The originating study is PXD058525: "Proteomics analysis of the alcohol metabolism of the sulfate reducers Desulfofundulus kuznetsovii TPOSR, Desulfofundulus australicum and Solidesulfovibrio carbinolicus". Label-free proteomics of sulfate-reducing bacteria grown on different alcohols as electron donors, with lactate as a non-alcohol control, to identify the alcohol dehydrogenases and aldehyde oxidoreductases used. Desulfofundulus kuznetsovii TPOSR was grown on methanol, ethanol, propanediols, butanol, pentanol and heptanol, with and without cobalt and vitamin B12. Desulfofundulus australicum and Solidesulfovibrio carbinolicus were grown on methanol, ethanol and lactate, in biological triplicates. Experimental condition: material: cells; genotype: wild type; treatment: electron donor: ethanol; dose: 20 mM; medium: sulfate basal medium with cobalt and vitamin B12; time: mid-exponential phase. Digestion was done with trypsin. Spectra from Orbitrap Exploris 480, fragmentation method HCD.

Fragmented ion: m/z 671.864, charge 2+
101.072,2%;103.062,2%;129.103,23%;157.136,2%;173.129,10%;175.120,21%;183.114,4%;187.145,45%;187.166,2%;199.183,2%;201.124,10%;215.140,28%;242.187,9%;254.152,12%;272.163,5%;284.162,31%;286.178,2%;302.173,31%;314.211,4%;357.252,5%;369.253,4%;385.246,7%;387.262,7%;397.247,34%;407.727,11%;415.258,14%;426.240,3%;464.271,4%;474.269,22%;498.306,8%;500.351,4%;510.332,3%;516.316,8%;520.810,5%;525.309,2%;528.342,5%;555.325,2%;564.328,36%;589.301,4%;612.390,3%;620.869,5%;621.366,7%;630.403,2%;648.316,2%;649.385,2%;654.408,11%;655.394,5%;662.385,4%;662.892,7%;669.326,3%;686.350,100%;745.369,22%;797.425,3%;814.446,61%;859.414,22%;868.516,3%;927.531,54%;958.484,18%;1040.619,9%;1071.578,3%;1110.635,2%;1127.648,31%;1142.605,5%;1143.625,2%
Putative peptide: VTAIVNPASSPMR
How sure: confident, 99%
Modifications: none | Formula: C57H99N17O18S | Matched intensity: 18% | Cleavages seen: 7 of 12 | Residues the ladder does not order: V1-T2, A8-M12
Peak labels:
175.12  y1
648.32  y6
745.37  y7
859.41  y8
958.48  y9
1071.58  y10
1142.61  y11
201.12  b2
272.16  b3
385.25  b4
183.11  b2-H2O
254.15  b3-H2O
173.13  a2
357.25  a4
Likely interfering peptide: TLSIIKPDAVER, 2+, precursor 671.39. Ions: b2 215.14, b3 302.17, b4 415.26, y4 474.27, b5 528.34, y5 589.30, y6 686.35, y7 814.45, b8 868.52, y8 927.53, y9 1040.62, y10 1127.65